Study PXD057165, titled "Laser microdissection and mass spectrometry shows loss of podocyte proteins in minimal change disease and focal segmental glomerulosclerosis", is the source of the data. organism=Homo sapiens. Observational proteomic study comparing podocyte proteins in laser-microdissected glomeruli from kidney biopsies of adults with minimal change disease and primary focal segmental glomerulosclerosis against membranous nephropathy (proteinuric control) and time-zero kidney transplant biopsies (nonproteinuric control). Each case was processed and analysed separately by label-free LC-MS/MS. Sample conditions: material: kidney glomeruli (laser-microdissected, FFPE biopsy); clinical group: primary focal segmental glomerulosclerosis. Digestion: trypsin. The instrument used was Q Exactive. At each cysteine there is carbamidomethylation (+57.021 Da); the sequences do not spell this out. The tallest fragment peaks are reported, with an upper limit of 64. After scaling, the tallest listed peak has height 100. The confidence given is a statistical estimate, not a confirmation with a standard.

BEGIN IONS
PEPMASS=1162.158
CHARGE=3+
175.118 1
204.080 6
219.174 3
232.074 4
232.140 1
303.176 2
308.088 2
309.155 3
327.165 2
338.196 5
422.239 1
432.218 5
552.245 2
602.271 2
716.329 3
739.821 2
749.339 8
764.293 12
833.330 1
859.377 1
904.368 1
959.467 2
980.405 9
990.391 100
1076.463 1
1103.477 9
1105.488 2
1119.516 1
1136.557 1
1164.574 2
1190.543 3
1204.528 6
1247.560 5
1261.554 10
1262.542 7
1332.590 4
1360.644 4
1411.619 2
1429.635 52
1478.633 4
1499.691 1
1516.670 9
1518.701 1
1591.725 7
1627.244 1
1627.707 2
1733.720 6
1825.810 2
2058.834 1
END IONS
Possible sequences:
1) CAPGYFHFPLCQLCGCSPAGTLPEGCDEAGR [0.99]
Modified residues: only the fixed ones | Chemical formula: C147H218N42O47S5 | Bonds covered: 19 of 30 | From protein: Laminin subunit alpha-5 (LAMA5, O15230) | Residues: 574-604 | Protein's organism: Homo sapiens
Labelled peaks: 990.391: y_9, 1429.635: y_14, 764.293: y_7, 1261.554: y_12, 980.405: b_8, 1103.477: y_10, 1516.670: y_15, 749.339: PGYFHF internal, 1591.725: b_13, 1733.720: y_17, 204.080: a_2, 1204.528: y_11, 432.218: y_4, 1332.590: y_13, 1478.633: b_12, 232.074: b_2, 1190.543: b_10, 303.176: y_3, 739.821: b_12(2+), 602.271: PGYFH internal, 327.165: PAGT internal, 552.245: y_10(2+), 1411.619: y_14-18, 833.330: b_7, 232.140: y_2, 175.118: y_1